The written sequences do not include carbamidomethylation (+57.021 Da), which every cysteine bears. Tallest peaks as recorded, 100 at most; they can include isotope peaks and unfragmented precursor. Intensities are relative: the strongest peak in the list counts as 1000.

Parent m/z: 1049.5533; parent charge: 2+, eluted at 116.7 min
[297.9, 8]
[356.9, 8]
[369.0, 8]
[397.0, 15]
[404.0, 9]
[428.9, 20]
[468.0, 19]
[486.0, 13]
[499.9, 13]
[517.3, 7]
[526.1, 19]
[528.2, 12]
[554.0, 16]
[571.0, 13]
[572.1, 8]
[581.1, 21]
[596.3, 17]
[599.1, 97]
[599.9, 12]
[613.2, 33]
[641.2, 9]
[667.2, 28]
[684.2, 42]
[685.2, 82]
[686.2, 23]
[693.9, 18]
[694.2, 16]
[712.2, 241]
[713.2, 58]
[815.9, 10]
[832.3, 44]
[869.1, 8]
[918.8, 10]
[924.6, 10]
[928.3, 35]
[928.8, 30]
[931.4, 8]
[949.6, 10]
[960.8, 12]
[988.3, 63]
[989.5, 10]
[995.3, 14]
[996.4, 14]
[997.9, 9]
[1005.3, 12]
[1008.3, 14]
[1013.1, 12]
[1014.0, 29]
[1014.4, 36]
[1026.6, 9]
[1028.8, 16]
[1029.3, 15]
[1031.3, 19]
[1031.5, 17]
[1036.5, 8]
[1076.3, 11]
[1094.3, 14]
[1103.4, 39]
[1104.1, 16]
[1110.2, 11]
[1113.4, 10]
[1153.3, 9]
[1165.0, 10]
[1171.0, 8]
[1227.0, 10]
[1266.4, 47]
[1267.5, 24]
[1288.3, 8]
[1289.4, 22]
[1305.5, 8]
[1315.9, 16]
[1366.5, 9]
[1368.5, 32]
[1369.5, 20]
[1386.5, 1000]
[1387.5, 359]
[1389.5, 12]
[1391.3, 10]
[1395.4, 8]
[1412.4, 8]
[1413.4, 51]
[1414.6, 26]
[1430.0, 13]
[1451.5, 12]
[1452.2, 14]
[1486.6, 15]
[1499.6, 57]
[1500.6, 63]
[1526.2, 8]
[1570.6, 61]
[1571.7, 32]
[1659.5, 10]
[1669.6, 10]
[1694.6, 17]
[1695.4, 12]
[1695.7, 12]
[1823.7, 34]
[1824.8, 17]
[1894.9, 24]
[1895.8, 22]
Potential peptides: {"IEWVALPWDGVFPALEAGK": "almost certain"}
Formula: C102H148N22O26
Share of listed intensity explained: 75%
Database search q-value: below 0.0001
Neutral mass: 2097.092 Da
Order not fixed by the main ion series: I1-E2, G10-V11, P13-E16, G18-K19
Peak assignments: 1386.5 [y13], 1387.5 [y13 13C], 712.2 [b6], 599.1 [b5], 685.2 [y7], 988.3 [y10], 1500.6 [y14 13C], 1570.6 [y15], 713.2 [b6 13C], 1499.6 [y14], 1413.4 [b12], 1266.4 [b11], 832.3 [y8], 684.2 [a6], 1103.4 [y11], 928.3 [y17²⁺], 1823.7 [b16], 1368.5 [y13-H2O], 1571.7 [y15 13C], 667.2 [y7-H2O], 1414.6 [b12 13C], 1267.5 [b11 13C], 1894.9 [b17], 686.2 [y7 13C], 1895.8 [b17 13C], 1289.4 [y12], 581.1 [b5-H2O], 428.9 [b3], 1824.8 [b16 13C], 599.9 [b5 13C]

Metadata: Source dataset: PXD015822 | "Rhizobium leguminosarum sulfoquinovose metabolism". The analysed material came from Rhizobium cf. leguminosarum. Peptides were generated by digestion with trypsin. MS instrument: LTQ Orbitrap Elite | fragmentation: CID. Low-resolution MS/MS; allow 0.5 m/z on fragment masses.